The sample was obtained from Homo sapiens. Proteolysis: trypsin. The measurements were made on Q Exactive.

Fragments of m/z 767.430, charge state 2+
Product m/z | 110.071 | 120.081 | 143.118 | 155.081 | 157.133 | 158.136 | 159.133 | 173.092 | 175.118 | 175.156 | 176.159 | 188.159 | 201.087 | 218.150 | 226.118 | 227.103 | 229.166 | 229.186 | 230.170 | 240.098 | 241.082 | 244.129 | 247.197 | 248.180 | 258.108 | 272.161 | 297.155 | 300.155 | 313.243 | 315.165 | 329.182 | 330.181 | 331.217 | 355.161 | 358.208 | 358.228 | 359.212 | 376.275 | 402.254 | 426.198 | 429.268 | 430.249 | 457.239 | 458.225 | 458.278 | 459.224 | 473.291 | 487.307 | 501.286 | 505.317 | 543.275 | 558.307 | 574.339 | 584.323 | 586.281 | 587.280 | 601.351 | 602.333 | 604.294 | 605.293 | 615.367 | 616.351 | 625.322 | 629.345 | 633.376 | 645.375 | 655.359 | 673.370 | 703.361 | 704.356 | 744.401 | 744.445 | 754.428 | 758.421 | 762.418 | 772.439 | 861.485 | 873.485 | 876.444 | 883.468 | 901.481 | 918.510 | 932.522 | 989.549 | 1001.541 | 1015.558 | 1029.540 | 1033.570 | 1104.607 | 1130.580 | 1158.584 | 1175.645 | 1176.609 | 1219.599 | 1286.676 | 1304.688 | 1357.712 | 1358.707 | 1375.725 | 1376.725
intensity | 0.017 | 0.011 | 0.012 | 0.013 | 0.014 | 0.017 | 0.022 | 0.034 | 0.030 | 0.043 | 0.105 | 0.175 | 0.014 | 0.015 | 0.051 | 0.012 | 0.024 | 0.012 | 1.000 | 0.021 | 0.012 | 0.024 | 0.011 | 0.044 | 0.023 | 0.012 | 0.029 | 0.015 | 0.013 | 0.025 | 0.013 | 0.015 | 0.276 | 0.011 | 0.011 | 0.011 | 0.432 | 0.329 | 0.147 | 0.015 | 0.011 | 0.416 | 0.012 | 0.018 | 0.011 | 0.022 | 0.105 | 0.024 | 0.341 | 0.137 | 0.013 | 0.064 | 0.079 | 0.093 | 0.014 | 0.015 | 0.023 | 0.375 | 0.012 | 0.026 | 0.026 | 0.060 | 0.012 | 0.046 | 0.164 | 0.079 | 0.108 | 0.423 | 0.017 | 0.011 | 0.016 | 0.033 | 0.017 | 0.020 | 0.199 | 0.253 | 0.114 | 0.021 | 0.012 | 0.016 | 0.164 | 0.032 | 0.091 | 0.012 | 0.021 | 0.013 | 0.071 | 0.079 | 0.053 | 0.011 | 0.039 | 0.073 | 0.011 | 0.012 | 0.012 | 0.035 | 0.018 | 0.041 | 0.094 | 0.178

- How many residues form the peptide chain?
  A total of 10 residues.

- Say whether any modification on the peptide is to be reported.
  Yes, specifically a TMT 6/10/11-plex tag on the N-terminus and a TMT 6/10/11-plex tag on K10.

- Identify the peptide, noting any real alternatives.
  #1 [TMT6plex]-EAATAVEQEK[TMT6plex] 0.99

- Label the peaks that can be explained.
  int. AT-H2O 155.081, int. AT 173.092, int. AAT-H2O 226.118, cleaved tag 230.170, int. EQ-H2O 240.098, int. AAT 244.129, int. EQ 258.108, int. TAV 272.161, int. AVE 300.155, int. AATA 315.165, a1+ 331.217, b1+ 359.212, y1+ 376.275, a2+ 402.254, b2+ 430.249, a3+ 473.291, y2-H2O+ 487.307, b3+ 501.286, y2+ 505.317, a4+ 574.339, b4-H2O+ 584.323, b4+ 602.333, y3-H2O+ 615.367, y3-NH3+ 616.351, y3+ 633.376, a5+ 645.375, b5-H2O+ 655.359, b5+ 673.370, y4-H2O+ 744.401, a6+ 744.445, b6-H2O+ 754.428, p-H2O++ 758.421, y4+ 762.418, b6+ 772.439, y5+ 861.485, a7+ 873.485, b7-H2O+ 883.468, b7+ 901.481, y6+ 932.522, a8+ 1001.541, y7-H2O+ 1015.558, b8+ 1029.540, y7+ 1033.570, y8+ 1104.607, a9+ 1130.580, b9+ 1158.584, y9+ 1175.645

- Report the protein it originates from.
  BAG family molecular chaperone regulator 2 (BAG2, O95816), residues 44 to 53.

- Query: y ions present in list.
  y1, y2, y3, y4, y5, y6, y7, y8 and y9.

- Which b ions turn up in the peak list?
  b1, b2, b3, b4, b5, b6, b7, b8 and b9.